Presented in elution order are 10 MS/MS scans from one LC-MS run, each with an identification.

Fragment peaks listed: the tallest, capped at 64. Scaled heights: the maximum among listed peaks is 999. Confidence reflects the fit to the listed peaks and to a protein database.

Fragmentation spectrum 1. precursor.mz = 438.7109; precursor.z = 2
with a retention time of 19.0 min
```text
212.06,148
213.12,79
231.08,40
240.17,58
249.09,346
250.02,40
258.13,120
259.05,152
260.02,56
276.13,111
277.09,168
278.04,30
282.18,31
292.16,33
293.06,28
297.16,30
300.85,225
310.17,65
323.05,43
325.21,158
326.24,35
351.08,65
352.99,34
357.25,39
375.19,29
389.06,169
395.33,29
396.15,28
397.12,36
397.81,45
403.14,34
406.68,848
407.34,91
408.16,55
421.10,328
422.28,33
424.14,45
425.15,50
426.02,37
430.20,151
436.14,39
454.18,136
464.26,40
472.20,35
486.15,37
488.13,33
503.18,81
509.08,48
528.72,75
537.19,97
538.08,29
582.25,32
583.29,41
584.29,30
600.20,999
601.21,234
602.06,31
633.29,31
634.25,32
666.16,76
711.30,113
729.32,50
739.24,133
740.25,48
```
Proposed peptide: M(ox)EPNIEK
Assignment confidence: secure, 99%
Calculated monoisotopic mass: 875.4059 Da; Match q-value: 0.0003; Protein match: Iron-uptake system-binding protein (feuA, P40409); Protein positions: 104-110; Residues the ladder does not order: E6-K7
Fragment ions: {"249.09": "a2", "258.13": "y2-H2O", "259.05": "b2-H2O or y2-NH3", "276.13": "y2", "277.09": "b2", "300.85": "y5 2+", "389.06": "y3", "486.15": "y4-NH3", "488.13": "b4", "503.18": "y4", "582.25": "y5-H2O", "600.20": "y5", "711.30": "y6-H2O", "729.32": "y6"}

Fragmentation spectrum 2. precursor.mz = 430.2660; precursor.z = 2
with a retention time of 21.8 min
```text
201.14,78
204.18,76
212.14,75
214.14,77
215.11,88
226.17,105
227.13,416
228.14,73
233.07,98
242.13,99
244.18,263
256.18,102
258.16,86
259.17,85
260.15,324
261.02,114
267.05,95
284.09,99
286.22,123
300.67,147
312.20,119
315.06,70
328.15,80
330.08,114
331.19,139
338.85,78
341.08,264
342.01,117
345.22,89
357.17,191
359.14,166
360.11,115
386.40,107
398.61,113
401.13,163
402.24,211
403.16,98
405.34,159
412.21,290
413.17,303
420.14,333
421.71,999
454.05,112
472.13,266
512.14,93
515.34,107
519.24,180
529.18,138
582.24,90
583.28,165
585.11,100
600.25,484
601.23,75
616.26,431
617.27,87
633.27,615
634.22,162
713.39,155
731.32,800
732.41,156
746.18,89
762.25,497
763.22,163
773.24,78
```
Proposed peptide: KDTLAAIK
Assignment confidence: secure, 99%
Calculated monoisotopic mass: 858.5175 Da; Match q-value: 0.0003; Protein match: ABC transporter glutamine-binding protein GlnH (glnH, O34563); Protein positions: 36-43; Residues the ladder does not order: none
Fragment ions: {"226.17": "b2-H2O", "227.13": "b2-NH3", "242.13": "y2-H2O", "244.18": "b2", "258.16": "y5 2+", "260.15": "y2", "328.15": "b3-NH3", "331.19": "y3", "345.22": "b3", "402.24": "y4", "421.71": "prec-H2O 2+", "515.34": "y5", "529.18": "b5", "582.24": "b6-H2O", "583.28": "b6-NH3", "600.25": "b6", "601.23": "b6 isotope", "616.26": "y6", "617.27": "y6 isotope", "713.39": "b7", "731.32": "y7", "732.41": "y7 isotope"}

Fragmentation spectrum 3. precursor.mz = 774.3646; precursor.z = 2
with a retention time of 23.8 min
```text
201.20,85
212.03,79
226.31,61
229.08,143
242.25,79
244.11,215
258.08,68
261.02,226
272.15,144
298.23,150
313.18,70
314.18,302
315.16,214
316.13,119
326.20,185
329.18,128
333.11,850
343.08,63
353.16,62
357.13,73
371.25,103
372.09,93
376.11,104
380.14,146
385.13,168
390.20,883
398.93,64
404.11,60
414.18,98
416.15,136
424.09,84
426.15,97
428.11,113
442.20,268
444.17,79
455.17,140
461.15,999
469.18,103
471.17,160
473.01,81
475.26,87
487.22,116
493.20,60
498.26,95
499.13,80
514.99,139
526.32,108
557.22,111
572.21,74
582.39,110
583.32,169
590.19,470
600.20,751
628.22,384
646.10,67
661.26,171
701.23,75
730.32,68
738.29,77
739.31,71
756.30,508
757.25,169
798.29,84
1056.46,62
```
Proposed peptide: NNFNNNENNLVNK
Assignment confidence: probable, 90%
Calculated monoisotopic mass: 1546.7124 Da; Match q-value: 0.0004; Protein match: DNA topoisomerase (repN, S5DPT5); Protein positions: 193-205; Residues the ladder does not order: N4-V11, N12-K13
Fragment ions: {"201.20": "a2", "212.03": "b2-NH3", "229.08": "b2", "244.11": "y2-NH3", "261.02": "y2", "376.11": "b3"}

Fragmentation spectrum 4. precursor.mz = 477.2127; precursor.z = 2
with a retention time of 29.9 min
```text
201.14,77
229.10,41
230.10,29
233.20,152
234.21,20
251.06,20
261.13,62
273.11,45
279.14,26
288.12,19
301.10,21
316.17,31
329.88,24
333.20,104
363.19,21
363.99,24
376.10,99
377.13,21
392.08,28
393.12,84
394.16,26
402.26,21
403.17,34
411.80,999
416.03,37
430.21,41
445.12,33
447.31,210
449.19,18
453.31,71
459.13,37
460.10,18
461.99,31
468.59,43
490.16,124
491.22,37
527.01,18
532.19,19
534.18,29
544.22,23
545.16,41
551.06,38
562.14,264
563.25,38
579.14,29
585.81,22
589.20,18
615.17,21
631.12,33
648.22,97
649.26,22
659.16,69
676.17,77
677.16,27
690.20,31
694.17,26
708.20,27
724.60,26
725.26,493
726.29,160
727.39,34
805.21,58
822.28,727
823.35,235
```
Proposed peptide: MPYDNWK
Assignment confidence: secure, 99%
Calculated monoisotopic mass: 952.4113 Da; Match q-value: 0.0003; Protein match: 3-isopropylmalate dehydratase small subunit (leuD, P94568); Protein positions: 121-127; Residues the ladder does not order: W6-K7
Fragment ions: {"201.14": "a2", "229.10": "b2", "316.17": "y2-NH3", "333.20": "y2", "392.08": "b3", "411.80": "y6 2+", "430.21": "y3-NH3", "447.31": "y3", "544.22": "y4-H2O", "562.14": "y4", "563.25": "y4 isotope", "725.26": "y5", "726.29": "y5 isotope", "822.28": "y6", "823.35": "y6 isotope"}

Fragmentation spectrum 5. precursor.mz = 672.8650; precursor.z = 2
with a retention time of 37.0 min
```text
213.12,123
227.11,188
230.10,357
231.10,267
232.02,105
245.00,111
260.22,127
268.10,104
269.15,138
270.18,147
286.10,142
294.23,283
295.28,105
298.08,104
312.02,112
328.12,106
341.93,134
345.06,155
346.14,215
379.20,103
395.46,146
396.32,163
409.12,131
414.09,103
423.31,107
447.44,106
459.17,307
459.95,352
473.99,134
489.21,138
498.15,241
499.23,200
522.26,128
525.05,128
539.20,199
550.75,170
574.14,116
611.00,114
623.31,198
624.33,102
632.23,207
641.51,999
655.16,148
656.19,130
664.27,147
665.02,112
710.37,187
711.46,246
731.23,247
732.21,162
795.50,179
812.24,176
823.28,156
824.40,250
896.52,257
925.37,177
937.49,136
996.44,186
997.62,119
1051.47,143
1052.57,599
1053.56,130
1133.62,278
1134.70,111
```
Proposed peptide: ERPDLVLLDM(ox)K
Assignment confidence: probable, 90%
Calculated monoisotopic mass: 1343.7119 Da; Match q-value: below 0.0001; Protein match: Sporulation initiation phosphotransferase F (spo0F, P06628); Protein positions: 46-56; Residues the ladder does not order: E1-R2, P3-D4, L5-V6, M10-K11
Fragment ions: {"268.10": "b2-H2O", "269.15": "b2-NH3", "286.10": "b2", "294.23": "y2", "409.12": "y3", "459.95": "b8-H2O 2+", "498.15": "b4", "522.26": "y4", "710.37": "b6", "823.28": "b7", "1051.47": "b9"}

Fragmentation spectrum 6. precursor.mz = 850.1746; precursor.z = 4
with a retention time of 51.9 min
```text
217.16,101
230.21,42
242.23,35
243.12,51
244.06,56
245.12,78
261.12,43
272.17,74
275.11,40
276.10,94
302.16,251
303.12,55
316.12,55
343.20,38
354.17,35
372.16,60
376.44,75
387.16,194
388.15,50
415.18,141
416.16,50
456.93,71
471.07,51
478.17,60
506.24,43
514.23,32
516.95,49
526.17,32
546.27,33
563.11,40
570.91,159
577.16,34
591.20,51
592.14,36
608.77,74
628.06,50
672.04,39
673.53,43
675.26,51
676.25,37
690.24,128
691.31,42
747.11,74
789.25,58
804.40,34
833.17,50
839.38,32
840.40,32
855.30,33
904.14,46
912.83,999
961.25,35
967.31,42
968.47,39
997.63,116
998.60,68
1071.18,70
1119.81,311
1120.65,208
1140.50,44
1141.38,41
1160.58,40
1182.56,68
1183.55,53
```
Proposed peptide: FQSDIVVGDAQPFGIPSAYGGPHC(cam)GFFAVTKK
Assignment confidence: secure, 99%
Calculated monoisotopic mass: 3396.6601 Da; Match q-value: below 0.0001; Protein match: Probable glycine dehydrogenase (decarboxylating) subunit 1 (gcvPA, P54376); Protein positions: 255-286; Residues the ladder does not order: F1-Q2, S3-D4, G8-Q11, G14-I15, P16-F27, A28-T30
Fragment ions: {"275.11": "y2", "276.10": "b2", "478.17": "b4", "546.27": "y5", "591.20": "b5", "690.24": "b6", "691.31": "b6 isotope", "789.25": "b7", "912.83": "y17 2+", "997.63": "y19 2+", "1071.18": "y20 2+", "1119.81": "y21 2+", "1160.58": "b11"}

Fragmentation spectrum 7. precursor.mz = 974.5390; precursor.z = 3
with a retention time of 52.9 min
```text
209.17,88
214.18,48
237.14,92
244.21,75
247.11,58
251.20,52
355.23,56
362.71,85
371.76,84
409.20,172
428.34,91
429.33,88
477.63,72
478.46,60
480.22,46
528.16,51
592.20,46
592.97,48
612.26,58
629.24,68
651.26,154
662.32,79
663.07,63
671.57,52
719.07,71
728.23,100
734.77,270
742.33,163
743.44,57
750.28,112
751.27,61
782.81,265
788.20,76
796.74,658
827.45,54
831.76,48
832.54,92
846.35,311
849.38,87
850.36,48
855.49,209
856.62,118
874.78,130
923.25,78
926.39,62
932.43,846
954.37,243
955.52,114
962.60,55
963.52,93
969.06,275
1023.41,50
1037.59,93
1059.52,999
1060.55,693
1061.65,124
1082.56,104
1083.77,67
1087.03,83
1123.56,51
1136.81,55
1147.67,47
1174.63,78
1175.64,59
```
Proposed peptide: GRGSVATLLVQTGTLHVGDPIVVGNTFGR
Assignment confidence: secure, 99%
Calculated monoisotopic mass: 2920.5883 Da; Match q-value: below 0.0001; Protein match: Translation initiation factor IF-2 (infB, P17889); Protein positions: 405-433; Residues the ladder does not order: G1-A6, T12-L15, G24-N25, T26-R29
Fragment ions: {"371.76": "b8 2+", "428.34": "b9 2+", "480.22": "y4", "528.16": "b6", "612.26": "b7-NH3", "629.24": "b7", "651.26": "y6", "662.32": "b14-H2O 2+", "728.23": "b15 2+", "734.77": "y14 2+", "742.33": "b8", "743.44": "b8 isotope", "750.28": "y7", "751.27": "y7 isotope", "796.74": "b16 2+", "827.45": "a9", "832.54": "y16-H2O 2+", "846.35": "b17 2+", "849.38": "y8", "850.36": "y8 isotope", "855.49": "b9", "856.62": "b9 isotope", "874.78": "b18 2+", "932.43": "b19 2+", "954.37": "b10", "955.52": "b10 isotope", "962.60": "y9", "1059.52": "y10", "1060.55": "y10 isotope", "1082.56": "b11", "1087.03": "b22 2+", "1174.63": "y11", "1175.64": "y11 isotope"}

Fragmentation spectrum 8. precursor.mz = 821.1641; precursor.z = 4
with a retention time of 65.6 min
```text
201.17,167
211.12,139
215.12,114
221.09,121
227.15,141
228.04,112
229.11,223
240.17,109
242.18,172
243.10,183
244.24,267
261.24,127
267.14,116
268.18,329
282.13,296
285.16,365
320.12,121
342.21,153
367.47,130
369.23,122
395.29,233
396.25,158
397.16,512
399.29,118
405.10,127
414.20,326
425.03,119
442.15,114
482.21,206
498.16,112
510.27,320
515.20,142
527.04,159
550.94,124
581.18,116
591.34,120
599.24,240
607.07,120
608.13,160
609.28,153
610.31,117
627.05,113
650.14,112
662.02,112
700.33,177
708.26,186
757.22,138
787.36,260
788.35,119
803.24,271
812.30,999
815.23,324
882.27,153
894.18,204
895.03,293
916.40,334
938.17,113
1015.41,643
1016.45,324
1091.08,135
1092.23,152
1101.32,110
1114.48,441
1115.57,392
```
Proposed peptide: QYIDSFQFAPLAIPVISNVYAEPYHQDR
Assignment confidence: probable, 90%
Calculated monoisotopic mass: 3280.6193 Da; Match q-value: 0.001; Protein match: Polyketide biosynthesis protein PksE (pksE, O34787); Protein positions: 206-233; Residues the ladder does not order: Q1-I3, D4-Q7, F8-Y20, A21-E22, P23-R28
Fragment ions: {"405.10": "b3", "700.33": "y5-H2O", "815.23": "y6", "882.27": "b7", "1015.41": "y8", "1016.45": "y8 isotope"}

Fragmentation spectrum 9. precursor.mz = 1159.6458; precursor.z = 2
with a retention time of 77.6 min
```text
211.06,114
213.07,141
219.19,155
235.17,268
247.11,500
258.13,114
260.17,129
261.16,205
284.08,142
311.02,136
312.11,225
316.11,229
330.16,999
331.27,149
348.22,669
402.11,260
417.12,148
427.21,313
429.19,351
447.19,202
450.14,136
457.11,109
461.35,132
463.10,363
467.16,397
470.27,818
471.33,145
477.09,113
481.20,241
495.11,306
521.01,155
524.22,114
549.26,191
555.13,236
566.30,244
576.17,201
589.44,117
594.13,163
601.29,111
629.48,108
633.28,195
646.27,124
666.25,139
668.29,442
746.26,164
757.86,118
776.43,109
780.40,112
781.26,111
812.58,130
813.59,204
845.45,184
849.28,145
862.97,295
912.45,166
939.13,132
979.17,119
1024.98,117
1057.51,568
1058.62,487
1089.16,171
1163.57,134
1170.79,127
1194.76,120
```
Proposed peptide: FSIFVPDVDQLPDVLYPLLK
Assignment confidence: probable, 90%
Calculated monoisotopic mass: 2317.2610 Da; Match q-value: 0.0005; Protein match: Uncharacterized protein YojO (yojO, O31849); Protein positions: 611-630; Residues the ladder does not order: F1-S2, P6-Q10, P12-D13, P17-L18, L19-K20
Fragment ions: {"235.17": "b2", "260.17": "y2", "330.16": "b3-H2O", "348.22": "b3", "467.16": "a4", "470.27": "y4", "471.33": "y4 isotope", "477.09": "b4-H2O", "495.11": "b4", "566.30": "a5", "576.17": "b5-H2O", "594.13": "b5", "633.28": "y5", "746.26": "y6", "845.45": "y7", "862.97": "y15 2+", "912.45": "y16 2+", "1057.51": "y9", "1170.79": "y10"}

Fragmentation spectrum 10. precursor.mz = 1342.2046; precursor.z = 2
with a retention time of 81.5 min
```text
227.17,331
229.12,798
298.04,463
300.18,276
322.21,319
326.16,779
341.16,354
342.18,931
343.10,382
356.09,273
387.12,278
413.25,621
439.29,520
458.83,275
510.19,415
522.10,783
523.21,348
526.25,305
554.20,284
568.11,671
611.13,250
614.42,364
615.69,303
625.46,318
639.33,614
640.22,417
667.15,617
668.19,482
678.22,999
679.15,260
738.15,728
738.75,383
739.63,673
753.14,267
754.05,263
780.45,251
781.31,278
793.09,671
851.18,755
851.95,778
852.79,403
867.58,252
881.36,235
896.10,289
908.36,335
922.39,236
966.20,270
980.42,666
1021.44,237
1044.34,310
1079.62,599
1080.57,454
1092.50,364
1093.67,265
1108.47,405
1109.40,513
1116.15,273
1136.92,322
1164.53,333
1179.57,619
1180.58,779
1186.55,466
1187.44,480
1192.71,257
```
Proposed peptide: VEIAPEVIEVIAGIAASEVDGVAEM(ox)R
Assignment confidence: secure, 99%
Calculated monoisotopic mass: 2682.3786 Da; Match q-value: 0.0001; Protein match: Uncharacterized protein YqhY (yqhY, P54519); Protein positions: 19-44; Residues the ladder does not order: V1-E2, V7-E9, A12-A15, E18-V19, G21-V22, A23-E24, M25-R26
Fragment ions: {"229.12": "b2", "322.21": "y2", "342.18": "b3", "413.25": "b4", "510.19": "b5", "522.10": "y4", "523.21": "y4 isotope", "611.13": "a6", "639.33": "b6", "678.22": "y6", "679.15": "y6 isotope", "793.09": "y7", "980.42": "b9", "1021.44": "y9", "1079.62": "b10", "1080.57": "b10 isotope", "1108.47": "y10", "1179.57": "y11", "1192.71": "b11"}

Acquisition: Sample species: Bacillus subtilis subsp. subtilis NCIB 3610 = ATCC 6051 = DSM 10. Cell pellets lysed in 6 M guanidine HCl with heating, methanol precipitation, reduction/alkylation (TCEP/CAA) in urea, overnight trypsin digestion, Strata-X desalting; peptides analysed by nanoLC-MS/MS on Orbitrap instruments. Sample details: strain: NCIB 3610; material: pellicle biofilm cells; time: 28 h. Proteolysis: trypsin. Fragmentation was done with HCD. Low-resolution MS/MS; allow 0.5 m/z on fragment masses.